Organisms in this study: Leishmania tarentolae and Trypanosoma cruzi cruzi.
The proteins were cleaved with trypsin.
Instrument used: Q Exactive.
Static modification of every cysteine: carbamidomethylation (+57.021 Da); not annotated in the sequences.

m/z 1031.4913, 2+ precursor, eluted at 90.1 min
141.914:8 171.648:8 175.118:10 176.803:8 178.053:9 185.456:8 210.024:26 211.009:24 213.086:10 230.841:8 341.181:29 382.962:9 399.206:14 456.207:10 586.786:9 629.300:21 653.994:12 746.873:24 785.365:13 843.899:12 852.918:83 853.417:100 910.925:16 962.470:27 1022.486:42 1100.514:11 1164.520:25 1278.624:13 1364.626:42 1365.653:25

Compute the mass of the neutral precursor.
Result 2060.968 Da; calc: (m/z − 1.00728) × 2.

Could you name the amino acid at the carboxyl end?
Arginine, symbol R.

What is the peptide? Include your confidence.
ELDPDKSLSDYGITEHSR (almost certain)

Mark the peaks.
175.118 → y1
213.086 → internal-DP
341.181 → internal-PDK
399.206 → y3
456.207 → internal-DPDK
629.300 → y5
746.873 → y13^2
785.365 → b7
843.899 → y15-18^2
852.918 → y15^2
853.417 → y15^2+i
962.470 → y8
1022.486 → prec-18^2
1100.514 → b10
1164.520 → y10
1364.626 → y12

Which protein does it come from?
Ubiquitin-like domain-containing protein (C3747_261g35, A0A2V2VP30, Trypanosoma cruzi), residues 149 to 166 (other genes whose proteins hold it: 2).

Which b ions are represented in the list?
b7 and b10.